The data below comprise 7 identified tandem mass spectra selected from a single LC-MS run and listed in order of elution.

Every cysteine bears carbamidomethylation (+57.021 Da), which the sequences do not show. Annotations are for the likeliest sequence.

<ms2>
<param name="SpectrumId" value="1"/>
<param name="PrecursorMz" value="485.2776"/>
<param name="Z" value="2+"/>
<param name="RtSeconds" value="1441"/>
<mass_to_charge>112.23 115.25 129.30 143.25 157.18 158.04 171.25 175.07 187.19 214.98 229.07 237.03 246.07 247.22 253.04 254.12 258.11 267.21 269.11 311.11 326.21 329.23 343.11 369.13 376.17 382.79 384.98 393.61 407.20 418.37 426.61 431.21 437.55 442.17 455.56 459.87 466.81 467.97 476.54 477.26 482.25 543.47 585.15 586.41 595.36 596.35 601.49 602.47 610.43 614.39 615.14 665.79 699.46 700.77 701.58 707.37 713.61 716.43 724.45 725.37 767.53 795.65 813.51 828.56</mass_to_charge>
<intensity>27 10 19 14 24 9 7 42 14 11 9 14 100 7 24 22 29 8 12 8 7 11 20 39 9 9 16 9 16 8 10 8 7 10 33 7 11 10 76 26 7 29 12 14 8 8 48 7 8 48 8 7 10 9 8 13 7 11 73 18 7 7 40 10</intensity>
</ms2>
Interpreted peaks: 175.07 y1, 229.07 y2-NH3, 237.03 b2-NH3, 246.07 y2, 254.12 b2, 369.13 b3, 407.20 y7^2+, 476.54 p-H2O^2+, 482.25 b4, 595.36 b5, 601.49 y5, 602.47 y5 M+1, 707.37 b6-NH3, 716.43 y6, 724.45 b6, 725.37 b6 M+1, 813.51 y7
What it could be:
1) RPDLLEAR, probability 99%
Share of listed intensity explained: 46% | Bonds covered: 7 of 7 | Order not shown by the fragments: none

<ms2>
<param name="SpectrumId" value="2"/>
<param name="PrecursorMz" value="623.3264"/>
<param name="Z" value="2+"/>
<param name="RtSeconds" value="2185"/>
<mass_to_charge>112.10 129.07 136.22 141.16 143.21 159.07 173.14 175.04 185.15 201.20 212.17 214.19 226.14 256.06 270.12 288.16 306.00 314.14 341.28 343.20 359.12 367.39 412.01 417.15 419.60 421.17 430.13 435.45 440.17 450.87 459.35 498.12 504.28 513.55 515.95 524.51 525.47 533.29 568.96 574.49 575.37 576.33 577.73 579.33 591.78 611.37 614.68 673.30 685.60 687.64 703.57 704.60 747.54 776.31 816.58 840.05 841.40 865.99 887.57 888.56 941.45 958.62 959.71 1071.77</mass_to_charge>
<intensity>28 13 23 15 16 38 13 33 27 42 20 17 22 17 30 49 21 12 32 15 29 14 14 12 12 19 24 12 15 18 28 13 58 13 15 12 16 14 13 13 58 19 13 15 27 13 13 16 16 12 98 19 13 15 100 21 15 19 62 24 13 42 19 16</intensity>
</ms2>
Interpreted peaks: 141.16 b2-H2O, 159.07 b2, 175.04 y1, 270.12 b3-H2O or y2-H2O, 288.16 b3 or y2, 341.28 b4-H2O, 359.12 b4, 417.15 y3, 430.13 b5, 504.28 y4, 575.37 y5, 576.33 y5 M+1, 614.68 p-H2O^2+, 703.57 y6, 704.60 y6 M+1, 816.58 y7, 887.57 y8, 888.56 y8 M+1, 941.45 b10-NH3 or y9-NH3, 958.62 y9, 959.71 y9 M+1
What it could be:
1) ASEAALQASELR, probability 99%
Share of listed intensity explained: 52% | Bonds covered: 9 of 11 | Order not shown by the fragments: A1-S2, E10-L11

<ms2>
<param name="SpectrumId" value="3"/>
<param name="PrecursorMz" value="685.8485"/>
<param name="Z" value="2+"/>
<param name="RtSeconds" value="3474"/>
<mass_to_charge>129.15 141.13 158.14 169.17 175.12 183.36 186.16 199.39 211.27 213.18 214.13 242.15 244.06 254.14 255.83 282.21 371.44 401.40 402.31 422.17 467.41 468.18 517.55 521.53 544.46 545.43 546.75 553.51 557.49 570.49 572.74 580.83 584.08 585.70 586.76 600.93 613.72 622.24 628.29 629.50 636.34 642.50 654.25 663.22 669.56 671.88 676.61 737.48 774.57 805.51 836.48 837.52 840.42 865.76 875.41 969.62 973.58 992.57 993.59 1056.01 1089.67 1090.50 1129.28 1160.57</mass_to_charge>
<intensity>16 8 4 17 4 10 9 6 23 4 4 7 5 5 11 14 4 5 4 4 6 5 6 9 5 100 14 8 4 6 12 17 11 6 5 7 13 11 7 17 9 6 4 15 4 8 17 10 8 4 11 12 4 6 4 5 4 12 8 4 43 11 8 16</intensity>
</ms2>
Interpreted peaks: 158.14 y1-NH3, 175.12 y1, 183.36 a2, 211.27 b2, 254.14 a3, 282.21 b3, 517.55 b6-H2O, 545.43 y9^2+, 580.83 y10^2+, 622.24 y4, 629.50 y11^2+, 737.48 y5, 836.48 y6, 992.57 y8, 993.59 y8 M+1, 1089.67 y9, 1090.50 y9 M+1, 1160.57 y10
What it could be:
1) IPAPGVVDCTWR, probability 99%
Share of listed intensity explained: 48% | Bonds covered: 8 of 11 | Order not shown by the fragments: G5-V6, C9-W11

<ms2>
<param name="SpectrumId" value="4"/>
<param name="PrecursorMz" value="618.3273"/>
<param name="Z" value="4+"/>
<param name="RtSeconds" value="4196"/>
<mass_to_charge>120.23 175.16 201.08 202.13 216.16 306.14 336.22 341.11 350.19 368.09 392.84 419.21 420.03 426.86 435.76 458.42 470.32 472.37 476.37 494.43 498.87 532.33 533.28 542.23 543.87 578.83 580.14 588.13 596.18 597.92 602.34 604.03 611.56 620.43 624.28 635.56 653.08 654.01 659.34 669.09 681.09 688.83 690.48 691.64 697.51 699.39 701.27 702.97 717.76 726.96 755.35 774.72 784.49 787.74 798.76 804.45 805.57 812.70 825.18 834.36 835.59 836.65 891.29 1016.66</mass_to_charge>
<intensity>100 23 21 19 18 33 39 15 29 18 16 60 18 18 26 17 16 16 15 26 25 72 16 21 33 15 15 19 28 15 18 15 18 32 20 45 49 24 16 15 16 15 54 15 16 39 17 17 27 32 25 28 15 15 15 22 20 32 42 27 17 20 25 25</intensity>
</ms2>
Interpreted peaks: 120.23 immonium F, 175.16 y1, 306.14 y2, 350.19 b6^2+, 419.21 y3, 420.03 y3 M+1, 532.33 y4, 533.28 y4 M+1, 602.34 y5-NH3, 624.28 b11^2+, 653.08 b12^2+, 690.48 y6, 691.64 y6 M+1, 699.39 b6, 755.35 b14^2+, 784.49 a7, 804.45 y7
What it could be:
1) KRVDTVLSNSFGFGGTNASLLMR, probability 99%
Share of listed intensity explained: 37% | Bonds covered: 10 of 22 | Order not shown by the fragments: K1-V6, L7-F11, F13-G14, G15-T16, A18-S19

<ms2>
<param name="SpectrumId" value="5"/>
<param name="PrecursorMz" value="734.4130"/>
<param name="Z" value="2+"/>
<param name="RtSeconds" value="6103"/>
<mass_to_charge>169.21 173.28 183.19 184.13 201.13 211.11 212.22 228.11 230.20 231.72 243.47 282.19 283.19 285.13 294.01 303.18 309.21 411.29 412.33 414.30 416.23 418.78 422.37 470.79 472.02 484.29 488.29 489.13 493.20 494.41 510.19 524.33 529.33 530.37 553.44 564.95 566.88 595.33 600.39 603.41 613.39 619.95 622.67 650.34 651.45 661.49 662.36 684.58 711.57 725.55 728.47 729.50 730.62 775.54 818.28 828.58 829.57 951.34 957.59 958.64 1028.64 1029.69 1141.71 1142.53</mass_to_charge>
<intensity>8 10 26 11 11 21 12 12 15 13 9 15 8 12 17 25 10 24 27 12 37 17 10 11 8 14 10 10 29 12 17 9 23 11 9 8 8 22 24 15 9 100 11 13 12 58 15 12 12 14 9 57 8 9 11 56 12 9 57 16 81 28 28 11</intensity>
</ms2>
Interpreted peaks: 230.20 b3, 303.18 y3, 309.21 b4-H2O, 412.33 a5, 416.23 y4, 422.37 b5-H2O, 529.33 y5, 530.37 y5 M+1, 600.39 y6, 619.95 y12^2+, 661.49 y13-H2O^2+, 725.55 p-H2O^2+, 729.50 y7, 730.62 y7 M+1, 828.58 y8, 829.57 y8 M+1, 957.59 y9, 958.64 y9 M+1, 1028.64 y10, 1029.69 y10 M+1, 1141.71 y11, 1142.53 y11 M+1
What it could be:
1) AGTPLAEVEALLAGR, probability 99%
Share of listed intensity explained: 57% | Bonds covered: 10 of 14 | Order not shown by the fragments: A1-T3, A13-R15

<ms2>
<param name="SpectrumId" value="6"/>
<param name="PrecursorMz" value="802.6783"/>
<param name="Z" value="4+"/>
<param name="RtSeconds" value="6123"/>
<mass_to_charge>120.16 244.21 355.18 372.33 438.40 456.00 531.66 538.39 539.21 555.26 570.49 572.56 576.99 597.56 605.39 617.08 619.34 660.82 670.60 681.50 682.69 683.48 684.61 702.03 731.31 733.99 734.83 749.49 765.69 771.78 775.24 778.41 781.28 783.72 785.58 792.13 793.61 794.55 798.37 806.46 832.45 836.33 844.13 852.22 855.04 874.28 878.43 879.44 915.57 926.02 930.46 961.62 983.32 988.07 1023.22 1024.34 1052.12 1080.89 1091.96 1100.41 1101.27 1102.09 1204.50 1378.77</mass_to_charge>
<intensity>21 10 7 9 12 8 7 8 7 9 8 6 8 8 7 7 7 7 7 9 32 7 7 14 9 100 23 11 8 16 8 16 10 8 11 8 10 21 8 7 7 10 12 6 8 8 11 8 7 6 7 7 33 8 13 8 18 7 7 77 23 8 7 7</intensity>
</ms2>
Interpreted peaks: 120.16 immonium F, 244.21 y2 or b2, 355.18 b4-NH3, 372.33 b4, 456.00 y8^2+, 682.69 y6 or y18^3+, 731.31 b7-H2O, 733.99 y20^3+, 749.49 b7, 771.78 y21^3+, 798.37 p-H2O^4+, 878.43 b8-H2O, 1023.22 y18^2+, 1100.41 y20^2+
What it could be:
1) QDAGTFEFLPGPLFHSLILVDEVNRAPPK, probability 90%
Share of listed intensity explained: 41% | Bonds covered: 6 of 28 | Order not shown by the fragments: Q1-G4, T5-E7, P10-G11, P12-D21, E22-K29

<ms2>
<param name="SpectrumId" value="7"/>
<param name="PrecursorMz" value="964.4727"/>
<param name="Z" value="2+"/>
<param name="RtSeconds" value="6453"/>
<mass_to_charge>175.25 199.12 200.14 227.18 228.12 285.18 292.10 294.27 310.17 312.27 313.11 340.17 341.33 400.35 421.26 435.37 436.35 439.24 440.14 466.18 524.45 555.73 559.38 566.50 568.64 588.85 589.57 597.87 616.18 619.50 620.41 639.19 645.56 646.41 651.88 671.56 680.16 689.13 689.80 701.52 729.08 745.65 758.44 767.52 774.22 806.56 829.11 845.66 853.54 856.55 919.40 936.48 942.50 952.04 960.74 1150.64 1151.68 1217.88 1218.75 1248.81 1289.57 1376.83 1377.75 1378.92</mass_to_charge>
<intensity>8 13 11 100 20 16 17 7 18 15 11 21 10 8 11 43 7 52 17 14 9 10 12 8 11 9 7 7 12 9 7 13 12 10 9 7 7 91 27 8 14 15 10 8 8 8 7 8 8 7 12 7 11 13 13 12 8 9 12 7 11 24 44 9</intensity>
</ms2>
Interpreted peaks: 175.25 y1, 292.10 b3-H2O, 310.17 b3, 421.26 b4-H2O, 435.37 y3, 436.35 y3 M+1, 439.24 b4, 440.14 b4 M+1, 619.50 y5, 689.13 y11^2+, 745.65 y12^2+, 1150.64 y9, 1151.68 y9 M+1, 1376.83 y11
What it could be:
1) [-17.0265]-QTPEIPEGCQWAIFLR, probability 90%
Share of listed intensity explained: 34% | Bonds covered: 7 of 15 | Order not shown by the fragments: Q1-P3, P6-E7, G8-W11, A12-I13, F14-L15

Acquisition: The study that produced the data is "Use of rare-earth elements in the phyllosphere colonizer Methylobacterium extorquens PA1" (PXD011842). Sample species: Methylorubrum extorquens PA1. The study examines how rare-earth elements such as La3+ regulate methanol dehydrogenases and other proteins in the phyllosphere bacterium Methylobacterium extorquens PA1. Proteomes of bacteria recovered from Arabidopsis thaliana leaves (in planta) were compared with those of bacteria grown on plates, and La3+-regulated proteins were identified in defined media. Conditions of this sample: strain: PA1; material: bacterial cells. The enzyme used for digestion was trypsin. Spectra from Orbitrap Fusion, fragmentation method HCD. Fragment m/z values are accurate only to about 0.5.